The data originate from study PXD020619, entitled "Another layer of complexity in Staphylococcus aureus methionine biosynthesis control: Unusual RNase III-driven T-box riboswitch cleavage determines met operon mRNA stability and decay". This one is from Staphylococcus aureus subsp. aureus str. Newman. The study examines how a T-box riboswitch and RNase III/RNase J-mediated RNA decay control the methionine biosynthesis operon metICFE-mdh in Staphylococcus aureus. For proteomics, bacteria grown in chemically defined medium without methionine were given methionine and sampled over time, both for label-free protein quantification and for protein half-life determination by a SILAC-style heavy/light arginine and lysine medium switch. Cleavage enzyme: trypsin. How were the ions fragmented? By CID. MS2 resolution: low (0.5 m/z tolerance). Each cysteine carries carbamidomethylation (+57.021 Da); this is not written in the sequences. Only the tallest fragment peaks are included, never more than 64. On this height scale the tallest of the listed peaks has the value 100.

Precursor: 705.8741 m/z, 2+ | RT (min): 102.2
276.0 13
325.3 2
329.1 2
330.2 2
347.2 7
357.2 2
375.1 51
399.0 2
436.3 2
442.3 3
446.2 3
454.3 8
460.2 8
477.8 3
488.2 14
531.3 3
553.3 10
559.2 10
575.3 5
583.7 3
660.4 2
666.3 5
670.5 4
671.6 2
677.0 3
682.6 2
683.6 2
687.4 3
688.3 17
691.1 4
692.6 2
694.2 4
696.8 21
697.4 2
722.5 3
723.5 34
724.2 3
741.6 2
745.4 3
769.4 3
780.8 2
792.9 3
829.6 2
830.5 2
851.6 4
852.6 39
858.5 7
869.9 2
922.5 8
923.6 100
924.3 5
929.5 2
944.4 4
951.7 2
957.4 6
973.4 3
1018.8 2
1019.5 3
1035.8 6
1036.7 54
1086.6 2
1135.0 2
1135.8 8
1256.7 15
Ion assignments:
325.3	y3 +AVK(+8.01)
454.3	y4 +E
553.3	y5 +V
723.5	y7 +GI
852.6	y8 +E
923.6	y9 +A
1036.7	y10 +I
1135.8	y11 +V
276.0	b2 +CD
375.1	b3 +V
488.2	b4 +I
559.2	b5 +A
688.3	b6 +E
745.4	b7 +G
858.5	b8 +I
957.4	b9 +V
1086.6	b10 +E
1256.7	b12 +AV
436.3	y4-18
1019.5	y10-17
357.2	b3-18
347.2	a3
460.2	a4
531.3	a5
929.5	a9
696.8	parent-18^2
Putative IDs:
  CDVIAEGIVEAVK(+8.01)	0.99
Chemical formula: C54[13C]6H103N13[15N]2O21S; Monoisotopic mass: 1409.7316 Da; Mass error: +1.5 ppm; Intensity explained: 79%; Bond coverage: 10 of 12; Precursor neutral mass: 1409.734 Da